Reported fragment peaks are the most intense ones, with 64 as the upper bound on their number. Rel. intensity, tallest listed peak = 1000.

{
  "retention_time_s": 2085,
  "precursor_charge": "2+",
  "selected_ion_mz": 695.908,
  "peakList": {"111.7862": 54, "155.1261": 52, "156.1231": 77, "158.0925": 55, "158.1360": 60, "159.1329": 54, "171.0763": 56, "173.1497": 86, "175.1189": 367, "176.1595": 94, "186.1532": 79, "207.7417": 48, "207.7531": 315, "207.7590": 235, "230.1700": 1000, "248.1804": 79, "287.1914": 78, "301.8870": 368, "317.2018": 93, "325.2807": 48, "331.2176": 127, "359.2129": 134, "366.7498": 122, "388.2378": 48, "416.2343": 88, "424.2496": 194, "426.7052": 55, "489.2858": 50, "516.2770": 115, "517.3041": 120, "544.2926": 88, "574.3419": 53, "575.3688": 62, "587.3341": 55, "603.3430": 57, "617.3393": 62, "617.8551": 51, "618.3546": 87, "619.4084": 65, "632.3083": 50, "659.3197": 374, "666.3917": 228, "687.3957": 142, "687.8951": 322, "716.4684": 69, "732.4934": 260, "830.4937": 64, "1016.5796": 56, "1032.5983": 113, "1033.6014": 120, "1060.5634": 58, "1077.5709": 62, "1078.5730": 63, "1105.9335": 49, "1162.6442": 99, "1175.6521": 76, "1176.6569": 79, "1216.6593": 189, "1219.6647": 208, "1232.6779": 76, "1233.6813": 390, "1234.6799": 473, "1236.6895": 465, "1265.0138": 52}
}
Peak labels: y1+ +R = 175.1189, y3+ +SK(tmt) = 619.4084, y4+ +I = 732.4934, y4++ = 366.7498, y7+ +GQD = 1032.5983, b1+ +(tmt)-E = 359.2129, b2+ +G = 416.2343, b3+ +Q = 544.2926, b4+ +D = 659.3197, y1-NH3+ = 158.0925, y5-NH3+ = 830.4937, a1+ = 331.2176, a2+ = 388.2378, prec-NH3++ = 687.3957, whole tag = 230.1700, y7+ isotope = 1033.6014
Peptide matches:
* (tmt)-EGQDISK(tmt)R: very strong
Formula: C53[13C]8H105N15[15N]2O19 | Share of listed intensity explained: 35% | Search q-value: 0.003 | Source protein: Titin (Ttn, A2ASS6) | Species: Mus musculus | Residues whose order the peaks leave open: S6-K7

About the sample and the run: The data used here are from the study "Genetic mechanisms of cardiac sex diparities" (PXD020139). Derived from Mus musculus. Sample details: material: heart; mixed conditions: sexes and strains or genotypes in one TMT set; fraction: 3. Protease for the digest: trypsin. Spectra were recorded on Q Exactive HF using HCD fragmentation.